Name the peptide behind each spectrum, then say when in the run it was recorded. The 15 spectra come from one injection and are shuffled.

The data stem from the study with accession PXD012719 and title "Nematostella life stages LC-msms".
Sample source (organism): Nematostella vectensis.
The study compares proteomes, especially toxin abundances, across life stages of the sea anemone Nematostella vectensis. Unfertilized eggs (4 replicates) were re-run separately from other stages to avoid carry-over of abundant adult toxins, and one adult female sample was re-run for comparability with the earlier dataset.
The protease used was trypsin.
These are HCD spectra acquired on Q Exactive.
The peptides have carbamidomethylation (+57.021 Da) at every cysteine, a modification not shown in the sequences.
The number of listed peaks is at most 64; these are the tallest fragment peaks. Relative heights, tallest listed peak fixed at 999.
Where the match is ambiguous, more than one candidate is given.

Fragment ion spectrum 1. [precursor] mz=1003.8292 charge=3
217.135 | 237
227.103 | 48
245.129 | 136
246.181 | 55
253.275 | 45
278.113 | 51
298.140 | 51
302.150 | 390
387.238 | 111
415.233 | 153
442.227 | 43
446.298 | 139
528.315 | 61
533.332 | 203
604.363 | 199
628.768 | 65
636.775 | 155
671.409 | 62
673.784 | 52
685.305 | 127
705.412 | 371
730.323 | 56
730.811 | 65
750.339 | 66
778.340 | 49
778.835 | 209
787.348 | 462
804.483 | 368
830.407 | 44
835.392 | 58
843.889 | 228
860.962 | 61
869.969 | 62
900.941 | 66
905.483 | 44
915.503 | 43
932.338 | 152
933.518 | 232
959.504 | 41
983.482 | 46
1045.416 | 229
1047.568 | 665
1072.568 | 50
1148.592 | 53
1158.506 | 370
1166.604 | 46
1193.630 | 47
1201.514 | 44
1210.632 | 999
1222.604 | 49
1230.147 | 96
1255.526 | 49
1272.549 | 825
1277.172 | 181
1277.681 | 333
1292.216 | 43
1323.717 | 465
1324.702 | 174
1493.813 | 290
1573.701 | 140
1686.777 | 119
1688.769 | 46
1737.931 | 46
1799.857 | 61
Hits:
1. ASNDEDHYLLNPFGLLYNEVTASSLVK (99%)
Marked peaks: 246.181 -> y2+ | 446.298 -> y4+ | 533.332 -> y5+ | 604.363 -> y6+ | 705.412 -> y7+ | 804.483 -> y8+ | 933.518 -> y9+ | 1047.568 -> y10+ | 1210.632 -> y11+ | 1323.717 -> y12+ | 1493.813 -> y14+ | 1737.931 -> y16+ | 932.338 -> b8+ | 1045.416 -> b9+ | 1158.506 -> b10+ | 1272.549 -> b11+ | 636.775 -> b11++ | 685.305 -> b12++ | 1573.701 -> b14+ | 787.348 -> b14++ | 1686.777 -> b15+ | 843.889 -> b15++ | 1799.857 -> b16+ | 860.962 -> y16-NH3++ | 1255.526 -> b11-NH3+ | 778.340 -> b14-H2O++ | 778.835 -> b14-NH3++ | 217.135 -> internal PF-CO | 245.129 -> internal PF | 278.113 -> internal YN | 302.150 -> internal PFG | 415.233 -> internal PFGL | 528.315 -> internal PFGLL
Recorded at 148.0 min

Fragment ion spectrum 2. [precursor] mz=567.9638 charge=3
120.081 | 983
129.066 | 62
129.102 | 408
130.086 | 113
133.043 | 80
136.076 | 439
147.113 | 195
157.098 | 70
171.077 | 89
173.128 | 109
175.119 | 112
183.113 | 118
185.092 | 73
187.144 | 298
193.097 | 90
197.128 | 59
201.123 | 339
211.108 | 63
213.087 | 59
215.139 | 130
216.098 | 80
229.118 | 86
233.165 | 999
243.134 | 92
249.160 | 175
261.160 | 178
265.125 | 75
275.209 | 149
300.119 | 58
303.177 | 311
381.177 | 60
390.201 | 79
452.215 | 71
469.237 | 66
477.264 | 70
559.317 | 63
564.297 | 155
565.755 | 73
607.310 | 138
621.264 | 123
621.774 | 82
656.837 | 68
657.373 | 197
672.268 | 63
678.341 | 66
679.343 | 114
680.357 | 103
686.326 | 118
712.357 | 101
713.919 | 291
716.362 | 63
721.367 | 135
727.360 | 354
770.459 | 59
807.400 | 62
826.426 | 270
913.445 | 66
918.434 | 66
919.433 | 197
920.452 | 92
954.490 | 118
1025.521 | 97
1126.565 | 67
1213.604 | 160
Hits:
1. FIEVSTAQVYSSDKK (99%)
Marked peaks: 147.113 -> y1+ | 275.209 -> y2+ | 477.264 -> y4+ | 564.297 -> y5+ | 727.360 -> y6+ | 826.426 -> y7+ | 954.490 -> y8+ | 1025.521 -> y9+ | 1126.565 -> y10+ | 1213.604 -> y11+ | 607.310 -> y11++ | 656.837 -> y12++ | 721.367 -> y13++ | 261.160 -> b2+ | 390.201 -> b3+ | 129.102 -> y1-H2O+ | 130.086 -> y1-NH3+ | 469.237 -> y8-NH3++ | 712.357 -> y13-H2O++ | 233.165 -> a2+ | 201.123 -> internal EV-CO | 211.108 -> internal EV-H2O | 215.139 -> internal IE-CO | 229.118 -> internal EV | 243.134 -> internal IE | 120.081 -> imm. F | 136.076 -> imm. Y
Recorded at 64.9 min

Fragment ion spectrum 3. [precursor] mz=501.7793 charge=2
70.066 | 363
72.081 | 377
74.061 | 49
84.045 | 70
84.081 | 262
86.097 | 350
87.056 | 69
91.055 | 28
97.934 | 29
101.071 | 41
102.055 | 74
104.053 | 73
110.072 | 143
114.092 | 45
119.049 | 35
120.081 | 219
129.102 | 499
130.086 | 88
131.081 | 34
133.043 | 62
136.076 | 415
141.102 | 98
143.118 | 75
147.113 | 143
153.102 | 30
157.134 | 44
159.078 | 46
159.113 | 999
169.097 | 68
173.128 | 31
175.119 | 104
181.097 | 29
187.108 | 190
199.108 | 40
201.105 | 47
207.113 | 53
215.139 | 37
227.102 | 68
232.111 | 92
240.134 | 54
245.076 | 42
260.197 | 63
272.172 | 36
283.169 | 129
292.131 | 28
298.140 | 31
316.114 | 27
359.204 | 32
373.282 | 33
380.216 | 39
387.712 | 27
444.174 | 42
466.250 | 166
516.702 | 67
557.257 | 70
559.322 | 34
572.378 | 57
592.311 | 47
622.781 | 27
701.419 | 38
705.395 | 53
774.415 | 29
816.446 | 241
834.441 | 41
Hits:
1. SVDEAQLIK (99%)
Marked peaks: 147.113 -> y1+ | 260.197 -> y2+ | 373.282 -> y3+ | 572.378 -> y5+ | 701.419 -> y6+ | 816.446 -> y7+ | 187.108 -> b2+ | 129.102 -> y1-H2O+ | 130.086 -> y1-NH3+ | 169.097 -> b2-H2O+ | 159.113 -> a2+ | 316.114 -> internal DEA | 444.174 -> internal DEAQ | 72.081 -> imm. V | 84.045 -> imm. E-H2O | 84.081 -> imm. K-NH3 | 86.097 -> imm. L/I | 101.071 -> imm. Q | 102.055 -> imm. E
Recorded at 56.7 min

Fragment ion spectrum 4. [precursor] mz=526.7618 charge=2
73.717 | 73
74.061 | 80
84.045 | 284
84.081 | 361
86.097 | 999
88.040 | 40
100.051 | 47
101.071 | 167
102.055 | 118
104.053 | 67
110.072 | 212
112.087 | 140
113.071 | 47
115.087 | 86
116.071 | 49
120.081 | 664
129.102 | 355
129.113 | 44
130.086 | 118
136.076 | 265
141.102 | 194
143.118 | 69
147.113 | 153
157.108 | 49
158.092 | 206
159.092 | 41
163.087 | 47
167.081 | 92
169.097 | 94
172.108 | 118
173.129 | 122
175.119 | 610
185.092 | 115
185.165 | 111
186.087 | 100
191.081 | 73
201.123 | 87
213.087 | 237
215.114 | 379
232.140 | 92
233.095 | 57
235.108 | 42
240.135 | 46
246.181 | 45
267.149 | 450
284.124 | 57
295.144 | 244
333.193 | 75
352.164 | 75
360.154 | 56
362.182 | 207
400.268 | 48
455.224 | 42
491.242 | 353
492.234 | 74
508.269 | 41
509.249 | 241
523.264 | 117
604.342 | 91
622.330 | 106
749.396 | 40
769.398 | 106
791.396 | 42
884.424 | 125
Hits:
1. APDFVNSFR (99%)
Marked peaks: 175.119 -> y1+ | 523.264 -> y4+ | 622.330 -> y5+ | 769.398 -> y6+ | 884.424 -> y7+ | 491.242 -> y8++ | 169.097 -> b2+ | 284.124 -> b3+ | 157.108 -> y1-H2O+ | 158.092 -> y1-NH3+ | 141.102 -> a2+ | 360.154 -> internal PDF | 88.040 -> imm. D | 112.087 -> imm. R-NH3 | 120.081 -> imm. F | 129.113 -> imm. R
Recorded at 78.7 min

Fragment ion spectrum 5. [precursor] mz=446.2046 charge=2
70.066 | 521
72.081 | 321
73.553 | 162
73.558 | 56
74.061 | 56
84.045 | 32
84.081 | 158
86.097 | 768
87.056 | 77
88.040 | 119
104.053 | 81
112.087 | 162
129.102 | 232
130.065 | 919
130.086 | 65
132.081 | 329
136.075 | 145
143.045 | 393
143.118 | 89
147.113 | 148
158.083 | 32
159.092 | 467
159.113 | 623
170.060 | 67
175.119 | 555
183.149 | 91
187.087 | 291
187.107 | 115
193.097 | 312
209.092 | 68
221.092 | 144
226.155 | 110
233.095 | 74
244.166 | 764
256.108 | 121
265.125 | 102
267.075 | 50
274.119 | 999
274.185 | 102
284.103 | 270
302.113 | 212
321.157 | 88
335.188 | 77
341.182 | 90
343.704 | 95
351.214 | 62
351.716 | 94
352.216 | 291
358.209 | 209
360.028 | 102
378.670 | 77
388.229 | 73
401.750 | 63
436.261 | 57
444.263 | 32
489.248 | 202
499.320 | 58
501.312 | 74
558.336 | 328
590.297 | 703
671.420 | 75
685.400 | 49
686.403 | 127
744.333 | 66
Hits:
1. DWTMNPK (99%)
Marked peaks: 147.113 -> y1+ | 244.166 -> y2+ | 358.209 -> y3+ | 489.248 -> y4+ | 590.297 -> y5+ | 302.113 -> b2+ | 129.102 -> y1-H2O+ | 130.086 -> y1-NH3+ | 226.155 -> y2-H2O+ | 341.182 -> y3-NH3+ | 284.103 -> b2-H2O+ | 88.040 -> a1+ | 274.119 -> a2+ | 70.066 -> imm. P | 74.061 -> imm. T | 84.081 -> imm. K-NH3 | 87.056 -> imm. N | 104.053 -> imm. M | 159.092 -> imm. W
Recorded at 59.6 min

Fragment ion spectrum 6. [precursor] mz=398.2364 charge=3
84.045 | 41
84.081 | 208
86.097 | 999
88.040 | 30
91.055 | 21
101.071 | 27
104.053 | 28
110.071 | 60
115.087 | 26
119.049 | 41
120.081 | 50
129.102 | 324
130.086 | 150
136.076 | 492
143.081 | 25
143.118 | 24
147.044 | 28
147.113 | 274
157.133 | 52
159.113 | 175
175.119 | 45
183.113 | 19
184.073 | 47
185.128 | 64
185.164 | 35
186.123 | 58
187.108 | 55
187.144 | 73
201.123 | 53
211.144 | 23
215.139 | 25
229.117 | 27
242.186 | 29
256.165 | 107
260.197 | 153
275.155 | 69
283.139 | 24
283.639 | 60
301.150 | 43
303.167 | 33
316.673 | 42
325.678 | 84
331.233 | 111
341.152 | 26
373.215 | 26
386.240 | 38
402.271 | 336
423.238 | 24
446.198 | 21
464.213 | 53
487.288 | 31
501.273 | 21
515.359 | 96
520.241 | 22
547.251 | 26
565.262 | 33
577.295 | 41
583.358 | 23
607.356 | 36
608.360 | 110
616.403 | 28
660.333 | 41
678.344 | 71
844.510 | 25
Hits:
1. YGKDITIAALK (99%)
Marked peaks: 147.113 -> y1+ | 260.197 -> y2+ | 331.233 -> y3+ | 402.271 -> y4+ | 515.359 -> y5+ | 616.403 -> y6+ | 844.510 -> y8+ | 464.213 -> b4+ | 577.295 -> b5+ | 678.344 -> b6+ | 129.102 -> y1-H2O+ | 130.086 -> y1-NH3+ | 242.186 -> y2-H2O+ | 446.198 -> b4-H2O+ | 660.333 -> b6-H2O+ | 115.087 -> internal AA-CO | 143.081 -> internal AA | 157.133 -> internal IA-CO | 185.128 -> internal IA | 186.123 -> internal GK | 187.144 -> internal IT-CO | 201.123 -> internal DI-CO | 215.139 -> internal IT | 229.117 -> internal DI | 256.165 -> internal IAA | 301.150 -> internal GKD | 84.081 -> imm. K-NH3 | 86.097 -> imm. L/I | 88.040 -> imm. D | 136.076 -> imm. Y
Recorded at 61.6 min

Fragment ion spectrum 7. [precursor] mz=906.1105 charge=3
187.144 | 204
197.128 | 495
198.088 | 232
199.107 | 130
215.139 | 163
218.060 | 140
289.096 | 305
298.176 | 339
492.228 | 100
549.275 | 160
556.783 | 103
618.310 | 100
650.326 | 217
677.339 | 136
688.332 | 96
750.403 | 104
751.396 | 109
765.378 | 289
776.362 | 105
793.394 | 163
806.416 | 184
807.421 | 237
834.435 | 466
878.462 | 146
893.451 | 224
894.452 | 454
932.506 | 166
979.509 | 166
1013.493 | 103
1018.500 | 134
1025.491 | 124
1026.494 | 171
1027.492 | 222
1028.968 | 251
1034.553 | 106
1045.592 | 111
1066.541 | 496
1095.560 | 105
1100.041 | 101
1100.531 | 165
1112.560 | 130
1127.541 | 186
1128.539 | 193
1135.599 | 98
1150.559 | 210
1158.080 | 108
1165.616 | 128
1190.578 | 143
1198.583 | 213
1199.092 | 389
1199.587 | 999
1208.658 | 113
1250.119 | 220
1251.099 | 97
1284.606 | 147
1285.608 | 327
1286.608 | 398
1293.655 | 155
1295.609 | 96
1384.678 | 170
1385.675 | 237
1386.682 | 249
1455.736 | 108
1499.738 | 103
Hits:
1. GCALNELTAHDLQQVSTLFEENVK (99%)
Marked peaks: 618.310 -> y5+ | 765.378 -> y6+ | 878.462 -> y7+ | 979.509 -> y8+ | 1066.541 -> y9+ | 1165.616 -> y10+ | 1158.080 -> y20++ | 218.060 -> b2+ | 289.096 -> b3+ | 1295.609 -> b12+ | 776.362 -> b14++ | 1285.608 -> b23++
Recorded at 128.1 min

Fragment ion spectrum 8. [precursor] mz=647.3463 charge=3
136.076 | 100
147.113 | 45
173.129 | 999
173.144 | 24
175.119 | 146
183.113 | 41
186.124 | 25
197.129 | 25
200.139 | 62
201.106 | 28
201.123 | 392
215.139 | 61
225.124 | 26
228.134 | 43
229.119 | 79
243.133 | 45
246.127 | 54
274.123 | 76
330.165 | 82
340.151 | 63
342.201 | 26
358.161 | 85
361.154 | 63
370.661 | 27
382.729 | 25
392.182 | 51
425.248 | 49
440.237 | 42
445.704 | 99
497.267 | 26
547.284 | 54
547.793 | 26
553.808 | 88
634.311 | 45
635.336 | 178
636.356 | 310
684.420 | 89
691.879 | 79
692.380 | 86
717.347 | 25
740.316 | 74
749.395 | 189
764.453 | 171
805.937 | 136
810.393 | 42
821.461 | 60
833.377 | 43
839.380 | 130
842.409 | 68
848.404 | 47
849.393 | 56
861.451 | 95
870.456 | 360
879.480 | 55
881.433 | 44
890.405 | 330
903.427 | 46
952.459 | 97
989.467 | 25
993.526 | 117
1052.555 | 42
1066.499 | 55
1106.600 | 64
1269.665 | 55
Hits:
1. TVELDIYLNDKPVQHR (99%)
Marked peaks: 175.119 -> y1+ | 440.237 -> y3+ | 636.356 -> y5+ | 764.453 -> y6+ | 382.729 -> y6++ | 879.480 -> y7+ | 993.526 -> y8+ | 497.267 -> y8++ | 1106.600 -> y9+ | 553.808 -> y9++ | 1269.665 -> y10+ | 635.336 -> y10++ | 691.879 -> y11++ | 749.395 -> y12++ | 805.937 -> y13++ | 870.456 -> y14++ | 201.123 -> b2+ | 330.165 -> b3+ | 861.451 -> y14-H2O++ | 183.113 -> b2-H2O+ | 173.129 -> a2+ | 197.129 -> internal PV | 200.139 -> internal LN-CO | 215.139 -> internal EL-CO | 225.124 -> internal EL-H2O | 228.134 -> internal LN | 229.119 -> internal VE | 243.133 -> internal EL | 340.151 -> internal ELD-H2O | 342.201 -> internal VEL | 358.161 -> internal ELD | 392.182 -> internal DIY | 136.076 -> imm. Y | 692.380 -> y11++ 13C
Recorded at 72.9 min

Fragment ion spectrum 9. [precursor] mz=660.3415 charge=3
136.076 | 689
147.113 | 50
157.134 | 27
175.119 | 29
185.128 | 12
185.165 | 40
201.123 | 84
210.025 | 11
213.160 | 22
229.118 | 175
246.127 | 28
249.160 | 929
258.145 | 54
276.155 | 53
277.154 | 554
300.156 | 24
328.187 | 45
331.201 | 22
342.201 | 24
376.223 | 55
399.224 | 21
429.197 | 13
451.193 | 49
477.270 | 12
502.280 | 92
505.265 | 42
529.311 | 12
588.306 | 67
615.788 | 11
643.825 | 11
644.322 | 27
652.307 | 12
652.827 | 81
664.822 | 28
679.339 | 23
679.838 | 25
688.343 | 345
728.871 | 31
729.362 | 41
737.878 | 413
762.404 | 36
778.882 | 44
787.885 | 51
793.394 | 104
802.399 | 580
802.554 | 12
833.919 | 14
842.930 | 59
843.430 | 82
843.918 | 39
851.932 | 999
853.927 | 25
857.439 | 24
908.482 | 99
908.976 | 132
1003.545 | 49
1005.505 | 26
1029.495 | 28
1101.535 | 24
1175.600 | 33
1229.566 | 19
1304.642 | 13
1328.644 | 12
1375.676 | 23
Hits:
1. YLVEVAEGDSRKENIEK (99%)
Marked peaks: 147.113 -> y1+ | 276.155 -> y2+ | 1003.545 -> y8+ | 502.280 -> y8++ | 1175.600 -> y10+ | 588.306 -> y10++ | 1304.642 -> y11+ | 652.827 -> y11++ | 1375.676 -> y12+ | 688.343 -> y12++ | 737.878 -> y13++ | 802.399 -> y14++ | 851.932 -> y15++ | 908.482 -> y16++ | 277.154 -> b2+ | 376.223 -> b3+ | 505.265 -> b4+ | 258.145 -> y2-H2O+ | 643.825 -> y11-H2O++ | 679.339 -> y12-H2O++ | 728.871 -> y13-H2O++ | 729.362 -> y13-NH3++ | 793.394 -> y14-H2O++ | 842.930 -> y15-H2O++ | 843.430 -> b8-H2O+ | 843.918 -> b15-NH3++ | 249.160 -> a2+ | 477.270 -> a4+ | 185.165 -> internal LV-CO | 201.123 -> internal VE-CO | 213.160 -> internal LV | 229.118 -> internal VE | 300.156 -> internal EVA | 328.187 -> internal VEV | 342.201 -> internal LVE | 399.224 -> internal VEVA | 429.197 -> internal EVAE | 136.076 -> imm. Y | 679.838 -> y12-H2O++ 13C | 908.976 -> y16++ 13C
Recorded at 53.6 min

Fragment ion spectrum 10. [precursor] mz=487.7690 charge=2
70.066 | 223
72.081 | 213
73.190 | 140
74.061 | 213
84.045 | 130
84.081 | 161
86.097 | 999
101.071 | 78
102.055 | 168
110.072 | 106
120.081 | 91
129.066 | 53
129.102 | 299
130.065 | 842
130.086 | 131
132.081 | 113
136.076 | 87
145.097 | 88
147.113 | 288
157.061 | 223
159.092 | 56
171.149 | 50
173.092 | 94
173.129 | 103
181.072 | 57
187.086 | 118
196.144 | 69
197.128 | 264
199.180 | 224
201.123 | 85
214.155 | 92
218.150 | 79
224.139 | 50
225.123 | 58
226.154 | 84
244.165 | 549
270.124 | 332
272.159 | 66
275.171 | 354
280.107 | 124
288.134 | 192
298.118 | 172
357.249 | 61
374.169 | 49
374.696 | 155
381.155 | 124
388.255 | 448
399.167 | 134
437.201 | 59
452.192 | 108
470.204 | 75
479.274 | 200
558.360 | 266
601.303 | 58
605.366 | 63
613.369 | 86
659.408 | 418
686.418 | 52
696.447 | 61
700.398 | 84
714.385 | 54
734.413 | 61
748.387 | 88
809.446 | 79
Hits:
1. EWTAVLGAK (99%)
Marked peaks: 147.113 -> y1+ | 218.150 -> y2+ | 275.171 -> y3+ | 388.255 -> y4+ | 244.165 -> y5++ | 558.360 -> y6+ | 659.408 -> y7+ | 129.102 -> y1-H2O+ | 130.086 -> y1-NH3+ | 201.123 -> y2-NH3+ | 298.118 -> b2-H2O+ | 399.167 -> b3-H2O+ | 470.204 -> b4-H2O+ | 102.055 -> a1+ | 288.134 -> a2+ | 101.071 -> internal GA-CO | 129.066 -> internal GA | 145.097 -> internal TA-CO | 173.092 -> internal TA | 272.159 -> internal TAV | 72.081 -> imm. V | 74.061 -> imm. T | 84.045 -> imm. E-H2O | 84.081 -> imm. K-NH3 | 86.097 -> imm. L/I | 159.092 -> imm. W
Recorded at 75.3 min

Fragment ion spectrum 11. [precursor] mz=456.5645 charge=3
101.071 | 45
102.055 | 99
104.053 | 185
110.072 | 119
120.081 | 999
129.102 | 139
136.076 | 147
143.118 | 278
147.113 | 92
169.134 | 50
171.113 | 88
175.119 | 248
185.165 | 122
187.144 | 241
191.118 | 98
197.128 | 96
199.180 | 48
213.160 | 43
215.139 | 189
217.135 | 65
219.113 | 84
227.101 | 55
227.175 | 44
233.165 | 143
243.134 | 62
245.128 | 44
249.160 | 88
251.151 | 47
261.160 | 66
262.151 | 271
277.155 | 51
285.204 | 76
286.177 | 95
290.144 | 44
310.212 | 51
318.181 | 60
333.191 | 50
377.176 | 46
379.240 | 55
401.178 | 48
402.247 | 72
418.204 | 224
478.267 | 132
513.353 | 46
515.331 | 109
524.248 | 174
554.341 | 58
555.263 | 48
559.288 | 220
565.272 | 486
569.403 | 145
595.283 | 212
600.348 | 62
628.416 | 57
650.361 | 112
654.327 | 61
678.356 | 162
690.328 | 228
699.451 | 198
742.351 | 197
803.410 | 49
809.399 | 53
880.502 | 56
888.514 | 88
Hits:
1. KGFPEMLFQDR (99%)
Marked peaks: 175.119 -> y1+ | 290.144 -> y2+ | 418.204 -> y3+ | 565.272 -> y4+ | 678.356 -> y5+ | 809.399 -> y6+ | 333.191 -> b3+ | 559.288 -> b5+ | 690.328 -> b6+ | 803.410 -> b7+ | 401.178 -> y3-NH3+ | 101.071 -> imm. Q | 102.055 -> imm. E | 104.053 -> imm. M | 120.081 -> imm. F
Likely also present: TLAIIGLGR (2+), giving 215.139 -> b2+ | 286.177 -> b3+ | 402.247 -> y4+ | 515.331 -> y5+ | 628.416 -> y6+ | 699.451 -> y7+
Recorded at 87.5 min

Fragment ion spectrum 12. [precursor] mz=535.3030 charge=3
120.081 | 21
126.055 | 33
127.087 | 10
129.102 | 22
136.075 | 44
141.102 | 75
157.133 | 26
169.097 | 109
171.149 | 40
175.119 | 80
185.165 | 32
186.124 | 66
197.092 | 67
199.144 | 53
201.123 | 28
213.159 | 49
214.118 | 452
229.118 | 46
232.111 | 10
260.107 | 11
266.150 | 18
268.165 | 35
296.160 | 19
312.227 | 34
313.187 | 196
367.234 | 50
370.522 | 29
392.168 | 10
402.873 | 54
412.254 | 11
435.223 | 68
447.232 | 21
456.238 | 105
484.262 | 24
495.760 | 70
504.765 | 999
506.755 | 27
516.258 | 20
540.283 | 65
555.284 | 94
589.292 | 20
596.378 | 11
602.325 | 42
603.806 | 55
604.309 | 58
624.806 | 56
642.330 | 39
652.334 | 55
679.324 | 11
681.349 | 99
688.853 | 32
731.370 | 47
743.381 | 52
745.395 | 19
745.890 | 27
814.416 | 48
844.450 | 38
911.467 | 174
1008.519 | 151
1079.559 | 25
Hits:
1. VNVVLAPPATSAATHR (99%)
Marked peaks: 175.119 -> y1+ | 484.262 -> y4+ | 642.330 -> y6+ | 743.381 -> y7+ | 814.416 -> y8+ | 911.467 -> y9+ | 456.238 -> y9++ | 1008.519 -> y10+ | 504.765 -> y10++ | 1079.559 -> y11+ | 540.283 -> y11++ | 214.118 -> b2+ | 313.187 -> b3+ | 412.254 -> b4+ | 596.378 -> b6+ | 447.232 -> y9-H2O++ | 495.760 -> y10-H2O++ | 197.092 -> b2-NH3+ | 296.160 -> b3-NH3+ | 186.124 -> a2+ | 141.102 -> internal AP-CO | 169.097 -> internal AP | 171.149 -> internal VV-CO | 185.165 -> internal VL-CO | 199.144 -> internal VV | 213.159 -> internal VL | 266.150 -> internal APP | 312.227 -> internal VVL
Recorded at 60.0 min

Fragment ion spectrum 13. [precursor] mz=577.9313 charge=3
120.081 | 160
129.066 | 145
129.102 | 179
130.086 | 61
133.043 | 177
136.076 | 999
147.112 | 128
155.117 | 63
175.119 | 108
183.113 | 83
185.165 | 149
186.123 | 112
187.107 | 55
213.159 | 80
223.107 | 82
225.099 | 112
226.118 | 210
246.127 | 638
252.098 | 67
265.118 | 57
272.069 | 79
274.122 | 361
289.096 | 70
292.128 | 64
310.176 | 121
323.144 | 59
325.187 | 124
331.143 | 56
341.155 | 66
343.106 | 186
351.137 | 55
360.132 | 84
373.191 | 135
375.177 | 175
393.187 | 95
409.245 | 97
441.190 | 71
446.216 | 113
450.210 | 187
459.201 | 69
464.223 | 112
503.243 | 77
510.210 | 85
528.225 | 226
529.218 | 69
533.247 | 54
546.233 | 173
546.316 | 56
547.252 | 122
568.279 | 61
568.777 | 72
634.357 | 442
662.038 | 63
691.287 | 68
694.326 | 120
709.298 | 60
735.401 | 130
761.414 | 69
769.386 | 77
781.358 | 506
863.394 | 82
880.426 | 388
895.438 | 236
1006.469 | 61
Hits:
1. QCAVSYQCTPQVYK (99%)
Marked peaks: 147.112 -> y1+ | 310.176 -> y2+ | 409.245 -> y3+ | 634.357 -> y5+ | 735.401 -> y6+ | 895.438 -> y7+ | 289.096 -> b2+ | 360.132 -> b3+ | 459.201 -> b4+ | 546.233 -> b5+ | 709.298 -> b6+ | 129.102 -> y1-H2O+ | 130.086 -> y1-NH3+ | 1006.469 -> y8-NH3+ | 503.243 -> y8-H2O++ | 272.069 -> b2-NH3+ | 343.106 -> b3-NH3+ | 441.190 -> b4-H2O+ | 528.225 -> b5-H2O+ | 691.287 -> b6-H2O+ | 325.187 -> internal PQV | 331.143 -> internal CAV | 133.043 -> imm. C(cam) | 136.076 -> imm. Y
Likely also present: CLVSFSNNGR (2+), giving 175.119 -> y1+ | 274.122 -> b2+ | 373.191 -> b3+ | 694.326 -> b6+ | 781.358 -> y7+ | 880.426 -> y8+
Recorded at 62.0 min

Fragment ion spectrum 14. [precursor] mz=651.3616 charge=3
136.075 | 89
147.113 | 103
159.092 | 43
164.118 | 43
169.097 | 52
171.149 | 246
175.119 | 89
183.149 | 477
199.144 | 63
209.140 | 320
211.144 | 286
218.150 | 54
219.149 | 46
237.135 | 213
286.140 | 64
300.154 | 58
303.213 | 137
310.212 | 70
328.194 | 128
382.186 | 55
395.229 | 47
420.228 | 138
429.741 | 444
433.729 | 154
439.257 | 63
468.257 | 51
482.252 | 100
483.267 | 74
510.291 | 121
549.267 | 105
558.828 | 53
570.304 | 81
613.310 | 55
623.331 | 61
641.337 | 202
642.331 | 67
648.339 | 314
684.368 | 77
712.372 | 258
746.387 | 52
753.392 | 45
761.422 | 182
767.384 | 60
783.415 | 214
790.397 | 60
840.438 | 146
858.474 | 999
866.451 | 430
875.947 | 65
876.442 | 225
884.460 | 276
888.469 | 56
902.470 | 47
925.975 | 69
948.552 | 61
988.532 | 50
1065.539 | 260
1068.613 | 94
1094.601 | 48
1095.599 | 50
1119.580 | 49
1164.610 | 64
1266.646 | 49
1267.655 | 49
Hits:
1. VFVHSAAATPIPLVEAMAK (99%)
Marked peaks: 147.113 -> y1+ | 218.150 -> y2+ | 420.228 -> y4+ | 549.267 -> y5+ | 648.339 -> y6+ | 761.422 -> y7+ | 858.474 -> y8+ | 429.741 -> y8++ | 1068.613 -> y10+ | 483.267 -> b4+ | 570.304 -> b5+ | 641.337 -> b6+ | 712.372 -> b7+ | 783.415 -> b8+ | 884.460 -> b9+ | 1094.601 -> b11+ | 623.331 -> b6-H2O+ | 866.451 -> b9-H2O+ | 433.729 -> b9-H2O++ | 482.252 -> b10-H2O++ | 219.149 -> a2+ | 183.149 -> internal PI-CO | 209.140 -> internal VH-CO | 211.144 -> internal PI | 237.135 -> internal VH | 300.154 -> internal VEA | 310.212 -> internal PLV | 439.257 -> internal PLVE | 510.291 -> internal PLVEA | 1095.599 -> b11+ 13C
Recorded at 96.0 min

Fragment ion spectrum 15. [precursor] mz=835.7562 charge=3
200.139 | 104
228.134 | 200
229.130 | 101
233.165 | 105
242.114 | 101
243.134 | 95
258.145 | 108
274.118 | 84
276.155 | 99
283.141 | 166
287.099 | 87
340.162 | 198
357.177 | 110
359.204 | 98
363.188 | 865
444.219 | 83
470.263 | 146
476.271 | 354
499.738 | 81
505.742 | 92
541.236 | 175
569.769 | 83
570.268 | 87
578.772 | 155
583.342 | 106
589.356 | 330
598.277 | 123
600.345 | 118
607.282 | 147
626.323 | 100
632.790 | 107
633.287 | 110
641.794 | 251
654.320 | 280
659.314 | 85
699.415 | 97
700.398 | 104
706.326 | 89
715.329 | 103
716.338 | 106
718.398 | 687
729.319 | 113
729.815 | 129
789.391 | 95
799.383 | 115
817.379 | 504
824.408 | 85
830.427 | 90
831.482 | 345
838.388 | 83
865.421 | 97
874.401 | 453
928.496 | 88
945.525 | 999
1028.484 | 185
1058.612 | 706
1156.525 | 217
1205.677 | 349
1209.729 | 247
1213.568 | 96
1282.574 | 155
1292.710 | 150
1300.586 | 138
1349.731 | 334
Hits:
1. GTTSGHLYGPGQGSFLNIELISEK (99%)
Marked peaks: 276.155 -> y2+ | 363.188 -> y3+ | 476.271 -> y4+ | 589.356 -> y5+ | 718.398 -> y6+ | 831.482 -> y7+ | 945.525 -> y8+ | 1058.612 -> y9+ | 1205.677 -> y10+ | 1292.710 -> y11+ | 1349.731 -> y12+ | 541.236 -> b6+ | 654.320 -> b7+ | 817.379 -> b8+ | 874.401 -> b9+ | 1028.484 -> b11+ | 578.772 -> b12++ | 1213.568 -> b13+ | 607.282 -> b13++ | 1300.586 -> b14+ | 258.145 -> y2-H2O+ | 928.496 -> y8-NH3+ | 242.114 -> b3-H2O+ | 505.742 -> b11-H2O++ | 569.769 -> b12-H2O++ | 598.277 -> b13-H2O++ | 1282.574 -> b14-H2O+ | 641.794 -> b14-H2O++ | 715.329 -> b15-H2O++ | 626.323 -> a7+ | 789.391 -> a8+ | 200.139 -> internal LN-CO | 228.134 -> internal LN | 243.134 -> internal IE | 283.141 -> internal PGQ | 340.162 -> internal GPGQ | 357.177 -> internal NIE | 470.263 -> internal LNIE | 570.268 -> b12-H2O++ 13C
Recorded at 102.7 min